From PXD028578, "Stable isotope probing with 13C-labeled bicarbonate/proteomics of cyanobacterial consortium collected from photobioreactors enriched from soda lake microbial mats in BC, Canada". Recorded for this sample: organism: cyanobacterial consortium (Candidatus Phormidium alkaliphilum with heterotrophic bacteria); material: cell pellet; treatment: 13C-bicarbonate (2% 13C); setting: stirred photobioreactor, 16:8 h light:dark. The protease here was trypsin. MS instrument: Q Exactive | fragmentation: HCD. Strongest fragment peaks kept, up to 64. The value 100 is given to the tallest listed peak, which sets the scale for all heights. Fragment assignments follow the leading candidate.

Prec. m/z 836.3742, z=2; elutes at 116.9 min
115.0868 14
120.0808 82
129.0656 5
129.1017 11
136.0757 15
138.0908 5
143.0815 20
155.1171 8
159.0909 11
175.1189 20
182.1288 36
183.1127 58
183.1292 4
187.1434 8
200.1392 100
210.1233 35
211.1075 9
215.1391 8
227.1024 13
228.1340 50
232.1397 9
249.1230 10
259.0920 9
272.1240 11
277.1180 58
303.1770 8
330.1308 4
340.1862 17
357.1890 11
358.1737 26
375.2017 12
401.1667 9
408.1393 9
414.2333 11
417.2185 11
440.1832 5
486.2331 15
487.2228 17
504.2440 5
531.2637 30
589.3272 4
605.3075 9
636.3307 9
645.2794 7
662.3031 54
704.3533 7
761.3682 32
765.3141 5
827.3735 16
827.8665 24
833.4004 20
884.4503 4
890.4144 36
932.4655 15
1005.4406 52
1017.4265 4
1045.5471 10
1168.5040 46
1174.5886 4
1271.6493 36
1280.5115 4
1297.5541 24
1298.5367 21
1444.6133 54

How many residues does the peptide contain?
The peptide has 13 residues.

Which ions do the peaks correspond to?
175.12 (y1 +R), 303.18 (y2 +Q), 417.22 (y3 +N), 531.26 (y4 +N), 662.30 (y5 +M), 761.37 (y6 +V), 890.41 (y7 +E), 1005.44 (y8 +D), 1168.50 (y9 +Y), 1297.55 (y10 +E), 1444.61 (y11 +F), 228.13 (b2 +QV), 375.20 (b3 +F), 504.24 (b4 +E), 645.28 (y5-NH3), 1280.51 (y10-NH3), 210.12 (b2-H2O), 211.11 (b2-NH3), 357.19 (b3-H2O), 358.17 (b3-NH3), 486.23 (b4-H2O), 487.22 (b4-NH3), 765.31 (b6-NH3), 200.14 (a2), 827.37 (p-H2O 2+), 827.87 (p-NH3 2+), 249.12 (int. FE-CO), 277.12 (int. FE), 408.14 (int. EYD), 440.18 (int. FEY), 120.08 (F immonium), 136.08 (Y immonium)

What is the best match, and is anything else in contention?
QVFEYDEVMNNQR, 0.99

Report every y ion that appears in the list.
y1, y2, y3, y4, y5, y6, y7, y8, y9, y10 and y11.